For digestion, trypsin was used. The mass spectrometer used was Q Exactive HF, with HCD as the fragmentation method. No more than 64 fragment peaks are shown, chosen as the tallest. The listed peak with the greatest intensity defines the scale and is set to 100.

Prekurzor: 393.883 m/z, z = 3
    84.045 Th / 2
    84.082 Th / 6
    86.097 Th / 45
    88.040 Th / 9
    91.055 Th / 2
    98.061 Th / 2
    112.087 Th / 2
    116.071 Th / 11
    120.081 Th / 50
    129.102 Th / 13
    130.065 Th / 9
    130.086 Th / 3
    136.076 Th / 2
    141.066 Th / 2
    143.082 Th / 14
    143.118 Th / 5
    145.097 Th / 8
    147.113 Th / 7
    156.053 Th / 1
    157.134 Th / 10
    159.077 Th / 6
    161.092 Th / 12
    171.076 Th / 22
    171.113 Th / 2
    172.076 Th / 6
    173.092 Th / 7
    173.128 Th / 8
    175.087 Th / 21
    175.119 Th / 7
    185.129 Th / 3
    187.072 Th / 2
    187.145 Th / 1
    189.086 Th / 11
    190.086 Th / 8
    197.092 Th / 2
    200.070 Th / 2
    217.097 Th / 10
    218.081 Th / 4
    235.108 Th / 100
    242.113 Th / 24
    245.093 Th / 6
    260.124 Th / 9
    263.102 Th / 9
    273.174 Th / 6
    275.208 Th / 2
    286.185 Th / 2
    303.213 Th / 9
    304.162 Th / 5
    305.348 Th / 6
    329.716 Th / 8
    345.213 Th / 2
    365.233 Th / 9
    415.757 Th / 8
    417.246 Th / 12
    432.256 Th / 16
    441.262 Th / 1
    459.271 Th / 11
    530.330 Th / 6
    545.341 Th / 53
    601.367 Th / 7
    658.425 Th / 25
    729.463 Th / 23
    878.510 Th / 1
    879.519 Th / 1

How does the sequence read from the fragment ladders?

The precursor sits at m/z 393.883 with charge 3+, so the neutral mass is 1178.627 Da.

y ladder from the C-terminus, baseline water + proton = 19.018:
y1 147.113: +128.095 = K
y2 303.213: +156.100 = R
y3 432.256: +129.043 = E
y4 545.341: +113.085 = L/I
y5 658.425: +113.084 = L/I
y6 729.463: +71.038 = A
Delta mass, final y ion to intact peptide (MH+): 450.17 = an unassigned stretch

Putting the steps together: [gap 450.17]ALLERK. This is not a full sequence. Leu and Ile weigh the same, so both are written L.

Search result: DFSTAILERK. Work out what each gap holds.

- DFST: calculated 450.175, observed 450.17
Peptide mass: 1178.630 Da (calculated).

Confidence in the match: confident
Annotation: a2 235.108, y4 545.341, immonium F 120.081, immonium L/I 86.097, y5 658.425, internal STA-H2O 242.113, y6 729.463, internal ST-H2O 171.076, y3 432.256, y1-H2O 129.102, internal ST-CO 161.092, y8^2+ 459.271, internal ST 189.086, internal AI-CO 157.134, y6^2+ 365.233, y2 303.213, b2 263.102, a1 88.040, internal STA 260.124, y7^2+ 415.757, y5^2+ 329.716, internal TA-CO 145.097, y1 147.113, internal TA 173.092, b2-H2O 245.093, y4^2+ 273.174, immonium K-NH3 84.082, internal AI 185.129, y1-NH3 130.086, immonium E-H2O 84.045, y2-NH3 286.185, immonium R-NH3 112.087